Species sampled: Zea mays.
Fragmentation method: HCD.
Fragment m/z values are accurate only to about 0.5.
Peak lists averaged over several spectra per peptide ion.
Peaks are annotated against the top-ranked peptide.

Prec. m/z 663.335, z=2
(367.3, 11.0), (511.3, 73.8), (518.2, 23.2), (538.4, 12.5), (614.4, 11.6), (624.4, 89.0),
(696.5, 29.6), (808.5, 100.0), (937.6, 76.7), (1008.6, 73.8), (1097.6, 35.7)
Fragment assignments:
y5+	511.3
y6+ +I	624.4
y8+ +LA	808.5
y9+ +E	937.6
y10+ +A	1008.6
b5+	518.2
Candidate: DAMAELAIAGHAR (prob. 0.90)
Calculated monoisotopic mass: 1324.6558 Da